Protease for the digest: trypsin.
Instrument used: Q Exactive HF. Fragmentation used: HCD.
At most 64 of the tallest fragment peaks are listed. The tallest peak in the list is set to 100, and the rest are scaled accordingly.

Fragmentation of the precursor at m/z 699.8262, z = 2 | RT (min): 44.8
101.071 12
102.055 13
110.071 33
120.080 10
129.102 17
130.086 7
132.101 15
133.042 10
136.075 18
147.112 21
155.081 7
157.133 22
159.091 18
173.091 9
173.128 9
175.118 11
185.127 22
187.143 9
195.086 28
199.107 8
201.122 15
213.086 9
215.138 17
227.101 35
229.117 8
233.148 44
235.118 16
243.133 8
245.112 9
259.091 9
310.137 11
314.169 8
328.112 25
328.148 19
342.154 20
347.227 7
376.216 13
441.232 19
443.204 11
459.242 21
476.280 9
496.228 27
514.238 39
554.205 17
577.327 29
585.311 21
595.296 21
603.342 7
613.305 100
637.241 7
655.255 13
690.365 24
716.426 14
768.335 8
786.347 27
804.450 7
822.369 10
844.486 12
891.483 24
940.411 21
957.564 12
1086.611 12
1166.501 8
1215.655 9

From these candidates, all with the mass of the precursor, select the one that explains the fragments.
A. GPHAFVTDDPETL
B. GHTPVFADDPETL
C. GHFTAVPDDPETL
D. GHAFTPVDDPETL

Selected: C, GHFTAVPDDPETL. Tally of matched b and y ions: 6 for A, 6 for B, 11 for C and 7 for D.

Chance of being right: 0.99
Assigned peaks: y1 (132.101), y2 (233.148), y4 (459.242), y7 (786.347), b2 (195.086), b3 (342.154), b4 (443.204), b5 (514.238), b6 (613.305), b9 (940.411), b11 (1166.501), y2-H2O (215.138), y4-H2O (441.232), y7-H2O (768.335), b5-H2O (496.228), b6-H2O (595.296), a6 (585.311), internal TA-H2O (155.081), internal TA (173.091), internal PE-CO (199.107), internal PD (213.086), internal PE (227.101), internal PET-H2O (310.137), internal PDD (328.112), internal PET (328.148), internal PDDPE (554.205), internal PDDPET (655.255), Imm-E (102.055), Imm-H (110.071), Imm-F (120.080)